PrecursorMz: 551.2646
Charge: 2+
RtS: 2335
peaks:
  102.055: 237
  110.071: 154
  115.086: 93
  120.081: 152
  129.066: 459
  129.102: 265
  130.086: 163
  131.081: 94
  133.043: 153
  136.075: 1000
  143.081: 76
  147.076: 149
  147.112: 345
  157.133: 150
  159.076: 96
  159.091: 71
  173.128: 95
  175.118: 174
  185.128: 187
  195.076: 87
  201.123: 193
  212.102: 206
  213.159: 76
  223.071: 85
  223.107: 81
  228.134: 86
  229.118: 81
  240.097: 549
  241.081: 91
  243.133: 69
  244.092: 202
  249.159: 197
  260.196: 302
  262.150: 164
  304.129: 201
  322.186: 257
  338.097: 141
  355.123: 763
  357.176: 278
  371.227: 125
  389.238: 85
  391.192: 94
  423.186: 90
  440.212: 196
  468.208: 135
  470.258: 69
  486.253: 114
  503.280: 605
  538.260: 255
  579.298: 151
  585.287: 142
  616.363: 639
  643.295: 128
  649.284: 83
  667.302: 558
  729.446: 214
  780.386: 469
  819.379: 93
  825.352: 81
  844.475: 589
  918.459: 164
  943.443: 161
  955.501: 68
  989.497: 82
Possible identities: {"ASYLEFESR": 0.99}
Modifications: none
Calculated monoisotopic mass: 1100.5138 Da
Precursor error: +0.7 ppm
Intensity explained: 27%
Cleavages seen: 7 of 8
From protein: Coiled-coil domain-containing protein 124-like (LOC116306042, A0A6P8J1B4)
Location: 172-180
Observed mass: 1100.515 Da
Order taken from the database: A1-S2
Fragment assignments: 175.118: y1 | 262.150: y2 | 391.192: y3 | 538.260: y4 | 667.302: y5 | 780.386: y6 | 943.443: y7 | 159.076: b2 | 304.129: b3-H2O | 131.081: a2 | 102.055: imm(E) | 120.081: imm(F) | 136.075: imm(Y)

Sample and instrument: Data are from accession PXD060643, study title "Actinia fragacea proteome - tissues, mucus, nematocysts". Taxonomy: Actinia fragacea. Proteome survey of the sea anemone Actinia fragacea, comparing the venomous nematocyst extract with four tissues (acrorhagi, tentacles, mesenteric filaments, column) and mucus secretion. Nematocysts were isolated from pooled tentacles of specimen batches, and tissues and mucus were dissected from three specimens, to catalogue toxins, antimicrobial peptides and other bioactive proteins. enzyme=trypsin. Source instrument: Q Exactive HF.